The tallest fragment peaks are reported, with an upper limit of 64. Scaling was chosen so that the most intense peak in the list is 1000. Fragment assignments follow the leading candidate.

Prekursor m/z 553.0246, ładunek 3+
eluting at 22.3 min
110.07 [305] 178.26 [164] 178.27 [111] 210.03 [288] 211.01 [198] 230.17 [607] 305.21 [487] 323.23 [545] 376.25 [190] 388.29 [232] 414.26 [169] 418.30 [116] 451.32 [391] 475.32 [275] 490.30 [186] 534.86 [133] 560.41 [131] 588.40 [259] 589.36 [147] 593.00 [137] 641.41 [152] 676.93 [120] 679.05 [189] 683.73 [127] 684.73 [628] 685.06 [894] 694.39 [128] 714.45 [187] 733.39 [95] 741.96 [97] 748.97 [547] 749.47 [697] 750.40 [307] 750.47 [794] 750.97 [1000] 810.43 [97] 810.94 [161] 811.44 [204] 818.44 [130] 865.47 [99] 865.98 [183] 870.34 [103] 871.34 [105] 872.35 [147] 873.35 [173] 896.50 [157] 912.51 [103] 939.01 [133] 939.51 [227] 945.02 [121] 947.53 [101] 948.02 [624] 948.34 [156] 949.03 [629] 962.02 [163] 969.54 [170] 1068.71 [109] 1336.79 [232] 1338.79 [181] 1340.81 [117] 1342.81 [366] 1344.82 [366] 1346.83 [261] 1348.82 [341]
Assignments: intact tag at 305.21, b1 at 376.25, y1 at 451.32, b2 at 490.30, y5 2+ at 534.86, b3 at 589.36, y7 2+ at 641.41, y5 at 1068.71
Assignment: (tmtpro)-ANVGAGK(tmtpro)K(tmtpro)
How sure: 90%
Could also be: none in contention
Calculated monoisotopic mass: 1656.0504 Da; Precursor mass error: +0.9 ppm; Intensity explained: 11%; Cleavages seen: 4 of 7; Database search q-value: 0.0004; From protein: Small ribosomal subunit protein eS24 (Rps24, P62849); Position in protein: 123-130; Taxon: Mus musculus

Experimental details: Organism: Mus musculus. Sample conditions: material: heart. The digesting enzyme was trypsin. MS/MS on Orbitrap Fusion Lumos, fragmentation by HCD.